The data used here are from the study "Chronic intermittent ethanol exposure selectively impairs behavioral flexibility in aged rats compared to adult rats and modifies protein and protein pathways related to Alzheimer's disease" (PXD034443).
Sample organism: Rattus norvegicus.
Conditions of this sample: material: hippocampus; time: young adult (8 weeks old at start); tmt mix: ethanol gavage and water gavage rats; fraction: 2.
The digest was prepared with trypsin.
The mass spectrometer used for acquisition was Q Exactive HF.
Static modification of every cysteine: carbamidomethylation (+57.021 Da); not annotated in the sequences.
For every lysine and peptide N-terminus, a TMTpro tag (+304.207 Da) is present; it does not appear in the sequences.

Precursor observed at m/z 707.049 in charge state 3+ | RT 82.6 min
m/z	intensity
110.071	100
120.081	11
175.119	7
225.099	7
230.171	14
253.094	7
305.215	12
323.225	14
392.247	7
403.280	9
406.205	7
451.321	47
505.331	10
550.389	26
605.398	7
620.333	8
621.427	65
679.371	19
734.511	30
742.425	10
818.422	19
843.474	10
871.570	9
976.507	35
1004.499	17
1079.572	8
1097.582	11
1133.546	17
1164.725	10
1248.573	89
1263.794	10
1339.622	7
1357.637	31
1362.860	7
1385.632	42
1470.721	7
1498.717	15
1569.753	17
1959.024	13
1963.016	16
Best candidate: SLTN[Ammonia-loss]DWEDHLAVK
Confidence: favoured, 70%
Ion assignments:
110.071	100	immonium H
120.081	11	n/a
175.119	7	n/a
225.099	7	int(DH-CO)
230.171	14	n/a
253.094	7	int(DH)
305.215	12	whole tag
323.225	14	n/a
392.247	7	b1
403.280	9	n/a
406.205	7	n/a
451.321	47	y1
505.331	10	b2
550.389	26	y2
605.398	7	n/a
620.333	8	n/a
621.427	65	y3
679.371	19	n/a
734.511	30	y4
742.425	10	n/a
818.422	19	b5
843.474	10	n/a
871.570	9	y5
976.507	35	a6
1004.499	17	b6
1079.572	8	n/a
1097.582	11	n/a
1133.546	17	b7
1164.725	10	n/a
1248.573	89	b8
1263.794	10	n/a
1339.622	7	n/a
1357.637	31	a9
1362.860	7	n/a
1385.632	42	b9
1470.721	7	a10
1498.717	15	b10
1569.753	17	b11
1959.024	13	n/a
1963.016	16	n/a